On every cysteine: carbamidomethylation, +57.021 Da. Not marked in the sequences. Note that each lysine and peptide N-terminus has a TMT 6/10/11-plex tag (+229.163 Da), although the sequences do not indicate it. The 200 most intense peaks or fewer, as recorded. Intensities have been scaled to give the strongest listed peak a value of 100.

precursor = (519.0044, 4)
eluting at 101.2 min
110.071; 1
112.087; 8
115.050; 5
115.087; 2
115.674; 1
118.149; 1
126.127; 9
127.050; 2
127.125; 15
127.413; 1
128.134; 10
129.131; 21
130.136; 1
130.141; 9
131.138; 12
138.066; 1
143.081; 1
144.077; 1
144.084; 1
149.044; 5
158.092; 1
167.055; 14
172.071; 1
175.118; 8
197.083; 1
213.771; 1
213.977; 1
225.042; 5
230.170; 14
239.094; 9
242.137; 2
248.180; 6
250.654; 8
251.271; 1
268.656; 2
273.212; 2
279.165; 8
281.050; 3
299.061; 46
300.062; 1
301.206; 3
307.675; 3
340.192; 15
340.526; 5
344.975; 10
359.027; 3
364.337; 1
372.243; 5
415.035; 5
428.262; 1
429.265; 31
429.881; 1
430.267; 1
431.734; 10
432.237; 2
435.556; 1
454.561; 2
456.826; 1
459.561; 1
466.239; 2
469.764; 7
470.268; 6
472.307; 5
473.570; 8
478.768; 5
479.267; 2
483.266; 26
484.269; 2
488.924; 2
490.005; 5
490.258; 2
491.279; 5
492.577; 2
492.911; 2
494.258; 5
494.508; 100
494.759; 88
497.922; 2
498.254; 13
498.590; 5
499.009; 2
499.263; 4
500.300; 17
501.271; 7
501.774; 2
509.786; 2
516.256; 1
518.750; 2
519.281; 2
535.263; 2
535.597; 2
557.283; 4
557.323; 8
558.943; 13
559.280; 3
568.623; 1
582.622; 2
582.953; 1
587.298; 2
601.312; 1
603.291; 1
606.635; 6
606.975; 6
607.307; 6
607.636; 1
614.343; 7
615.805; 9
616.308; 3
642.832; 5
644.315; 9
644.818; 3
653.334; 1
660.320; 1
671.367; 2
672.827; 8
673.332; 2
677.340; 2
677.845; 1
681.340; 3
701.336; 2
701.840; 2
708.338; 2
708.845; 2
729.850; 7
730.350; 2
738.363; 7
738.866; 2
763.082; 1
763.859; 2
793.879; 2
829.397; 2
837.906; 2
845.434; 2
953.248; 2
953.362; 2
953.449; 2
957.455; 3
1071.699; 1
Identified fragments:
imm. R-NH3 112.087
reporter ion 126.127
reporter ion 127.125
reporter ion 128.134
reporter ion 129.131
reporter ion 130.136
reporter ion 130.141
reporter ion 131.138
y_1-NH3+ 158.092
internal GGG 172.071
y_1+ 175.118
intact tag 230.170
y_5++ 242.137
a_1+ 273.212
b_1+ 301.206
b_2+ 372.243
b_3+ 429.265
b_3+ 13C 430.267
y_9-H3PO4++ 431.734
y_9-H3PO4++ 13C 432.237
y_5-NH3+ 466.239
a_4+ 472.307
y_5+ 483.266
y_5+ 13C 484.269
p-H3PO4++++ 494.508
p-H3PO4++++ 13C 494.759
b_4+ 500.300
y_10-H3PO4++ 509.786
b_12++ 557.283
b_5+ 557.323
b_6+ 614.343
b_7+ 671.367
y_15-H3PO4++ 681.340
y_17-H3PO4++ 738.363
y_17-H3PO4++ 13C 738.866
y_20-H3PO4++ 837.906
b_11+ 957.455
Candidate sequences:
#1 AAGAGGGGGGDRPGS[Phospho]RPGGPR - almost certain, 99%
Theoretical neutral mass: 2071.9864 Da; Mass error: +1.0 ppm; Cleavages seen: 11 of 20; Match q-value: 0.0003; Neutral mass: 2071.988 Da

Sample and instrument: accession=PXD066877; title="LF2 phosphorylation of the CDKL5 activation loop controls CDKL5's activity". Sample origin: Chlamydomonas reinhardtii. Sample details: method: TMT 6-plex, Q Exactive Plus. Proteolysis: trypsin. Fragmentation | HCD.